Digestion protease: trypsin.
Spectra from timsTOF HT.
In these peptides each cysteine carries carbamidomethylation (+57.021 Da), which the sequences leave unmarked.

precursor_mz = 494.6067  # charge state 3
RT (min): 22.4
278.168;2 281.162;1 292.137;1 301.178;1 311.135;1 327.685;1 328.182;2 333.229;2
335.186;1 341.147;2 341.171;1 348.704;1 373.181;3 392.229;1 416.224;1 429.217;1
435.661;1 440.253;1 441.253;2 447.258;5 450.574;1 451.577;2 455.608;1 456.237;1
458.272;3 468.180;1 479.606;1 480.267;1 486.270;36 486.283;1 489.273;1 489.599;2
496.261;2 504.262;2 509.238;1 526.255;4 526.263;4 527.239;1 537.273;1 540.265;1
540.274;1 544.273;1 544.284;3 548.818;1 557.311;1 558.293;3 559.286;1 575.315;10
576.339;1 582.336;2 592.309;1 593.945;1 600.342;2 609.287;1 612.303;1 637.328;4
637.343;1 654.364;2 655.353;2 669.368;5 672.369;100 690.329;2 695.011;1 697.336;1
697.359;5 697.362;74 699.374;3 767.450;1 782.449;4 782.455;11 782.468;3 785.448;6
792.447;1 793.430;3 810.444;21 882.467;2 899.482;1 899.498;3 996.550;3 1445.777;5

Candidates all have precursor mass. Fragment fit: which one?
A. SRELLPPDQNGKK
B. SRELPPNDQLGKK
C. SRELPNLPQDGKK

Best fit: C

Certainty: 99%
Annotation:
* 672.369 = y6
* 697.362 = b6
* 486.270 = b4
* 810.444 = b7
* 782.455 = a7
* 575.315 = y5
* 785.448 = y7
* 447.258 = y4
* 669.368 = a6
* 526.263 = int. PQDGK
* 558.293 = y5-NH3
* 373.181 = b3
* 996.550 = y9
* 793.430 = b7-NH3
* 899.498 = y8
* 458.272 = a4
* 654.364 = y6-H2O
* 655.353 = y6-NH3
* 441.253 = y8-H2O^2
* 341.147 = int. PQD
* 882.467 = y8-NH3
* 557.311 = y5-H2O
* 792.447 = b7-H2O
* 327.685 = y6-H2O^2
* 767.450 = y7-H2O